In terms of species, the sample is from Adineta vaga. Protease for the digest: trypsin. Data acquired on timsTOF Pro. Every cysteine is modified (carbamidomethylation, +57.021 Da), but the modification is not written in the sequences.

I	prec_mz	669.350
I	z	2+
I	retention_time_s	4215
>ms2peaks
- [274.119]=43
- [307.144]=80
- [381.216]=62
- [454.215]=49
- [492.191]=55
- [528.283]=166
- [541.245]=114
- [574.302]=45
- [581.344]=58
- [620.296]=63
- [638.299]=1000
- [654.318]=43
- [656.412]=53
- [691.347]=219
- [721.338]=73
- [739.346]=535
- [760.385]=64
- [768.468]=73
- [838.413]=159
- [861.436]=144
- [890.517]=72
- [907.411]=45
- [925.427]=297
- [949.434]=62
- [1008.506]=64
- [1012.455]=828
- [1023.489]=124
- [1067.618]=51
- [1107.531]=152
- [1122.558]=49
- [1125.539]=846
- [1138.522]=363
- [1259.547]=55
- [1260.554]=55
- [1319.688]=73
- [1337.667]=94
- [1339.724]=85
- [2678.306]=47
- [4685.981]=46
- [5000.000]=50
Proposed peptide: LVLSWTPSFCK (confident, 99%)
Chemical formula: C63H96N14O16S
Calculated mass: 1336.6849 Da
Observed mass: 1336.685 Da
Order taken from the database: L1-V2, C10-K11
Fragment ions:
y5: 638.299
y9: 1125.539
y8: 1012.455
y6: 739.346
y7: 925.427
y9-H2O: 1107.531
y4: 541.245
y2: 307.144
y6-H2O: 721.338
b5-H2O: 581.344
PSFC internal: 492.191
y3: 454.215
y7-H2O: 907.411
SW internal: 274.119
Likely co-fragmented peptide: SLDGQFYFFSK (2+, m/z 669.82): y3 381.216, y4 528.283, y5 691.347, y6 838.413, y8 1023.489, y9 1138.522